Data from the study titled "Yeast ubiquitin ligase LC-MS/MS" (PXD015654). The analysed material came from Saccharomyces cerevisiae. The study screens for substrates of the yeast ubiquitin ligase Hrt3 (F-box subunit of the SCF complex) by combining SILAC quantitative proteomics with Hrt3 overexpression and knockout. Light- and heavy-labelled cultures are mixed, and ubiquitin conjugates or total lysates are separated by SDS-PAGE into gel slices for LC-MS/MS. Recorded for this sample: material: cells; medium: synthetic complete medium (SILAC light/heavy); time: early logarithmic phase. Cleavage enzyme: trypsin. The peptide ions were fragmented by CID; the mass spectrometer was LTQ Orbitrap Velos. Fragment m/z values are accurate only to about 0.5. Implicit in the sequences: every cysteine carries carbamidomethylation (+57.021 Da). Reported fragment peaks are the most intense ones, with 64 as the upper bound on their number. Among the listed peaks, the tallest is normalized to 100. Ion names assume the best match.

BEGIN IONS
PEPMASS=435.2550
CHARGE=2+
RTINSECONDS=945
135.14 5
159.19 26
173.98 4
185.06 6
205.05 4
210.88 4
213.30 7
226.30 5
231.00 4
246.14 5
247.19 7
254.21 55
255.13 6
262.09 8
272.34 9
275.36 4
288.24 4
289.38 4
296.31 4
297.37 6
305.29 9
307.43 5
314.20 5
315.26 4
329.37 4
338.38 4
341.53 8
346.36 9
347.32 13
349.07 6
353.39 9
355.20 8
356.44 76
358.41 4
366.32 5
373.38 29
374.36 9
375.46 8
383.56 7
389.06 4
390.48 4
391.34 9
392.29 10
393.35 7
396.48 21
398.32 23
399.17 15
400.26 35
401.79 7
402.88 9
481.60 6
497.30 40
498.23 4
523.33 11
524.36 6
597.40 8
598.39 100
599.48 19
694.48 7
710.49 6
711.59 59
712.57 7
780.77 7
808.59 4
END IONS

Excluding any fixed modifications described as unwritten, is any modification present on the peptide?
Yes, report a heavy SILAC label on K9.

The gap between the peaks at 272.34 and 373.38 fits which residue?
For a gap of 101.04, the match is threonine (T), with residue mass 101.05.

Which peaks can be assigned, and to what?
y1-H2O: 135.14
b2: 159.19
y2: 254.21
b3: 272.34
y7-H2O^2+: 347.32
b4-H2O: 355.20
y7^2+: 356.44
b4: 373.38
b4 13C: 374.36
y4: 398.32
y5: 497.30
y5 13C: 498.23
y6: 598.39
y6 13C: 599.48
y7-NH3: 694.48
y7: 711.59
y7 13C: 712.57

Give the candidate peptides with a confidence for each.
ASITVSGTK[Label:13C(6)]
Confidence in the match: almost certain, 98%

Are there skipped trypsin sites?
Count: 0.

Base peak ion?
Assignment for m/z 598.39: y6, i.e. the last 6 residues (TVSGTK), charge 1+.